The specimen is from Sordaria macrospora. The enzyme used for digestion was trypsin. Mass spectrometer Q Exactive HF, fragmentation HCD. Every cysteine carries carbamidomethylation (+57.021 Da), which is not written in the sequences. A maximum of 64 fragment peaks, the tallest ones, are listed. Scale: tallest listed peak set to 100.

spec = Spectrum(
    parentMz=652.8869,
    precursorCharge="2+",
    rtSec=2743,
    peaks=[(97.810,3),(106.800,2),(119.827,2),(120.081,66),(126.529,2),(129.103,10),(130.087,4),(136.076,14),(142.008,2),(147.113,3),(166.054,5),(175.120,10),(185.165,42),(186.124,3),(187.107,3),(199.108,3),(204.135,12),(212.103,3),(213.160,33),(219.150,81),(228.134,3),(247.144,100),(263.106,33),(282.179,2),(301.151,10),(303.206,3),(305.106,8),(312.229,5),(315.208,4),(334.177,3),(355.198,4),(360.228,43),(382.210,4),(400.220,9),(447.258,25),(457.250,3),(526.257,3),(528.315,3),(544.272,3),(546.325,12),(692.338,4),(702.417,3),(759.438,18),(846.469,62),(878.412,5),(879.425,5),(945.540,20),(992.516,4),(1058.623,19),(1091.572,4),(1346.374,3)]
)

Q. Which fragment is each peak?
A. imm F at 120.081, y1-H2O at 129.103, y1-NH3 at 130.087, y1 at 147.113, internal VL-CO at 185.165, y2-H2O at 186.124, y2-NH3 at 187.107, y2 at 204.135, internal VL at 213.160, a2 at 219.150, b2 at 247.144, internal VSGG at 301.151, y3 at 303.206, internal VLV at 312.229, b3 at 360.228, y5 at 447.258, b5-H2O at 528.315, b5 at 546.325, y8 at 702.417, b8 at 759.438, y10 at 846.469, b10 at 945.540, y12 at 1058.623

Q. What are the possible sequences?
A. FVLVSGGVVSGVGK 99%

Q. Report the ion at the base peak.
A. That peak, m/z 247.144, is b2: the first 2 residues (FV), charge 1+.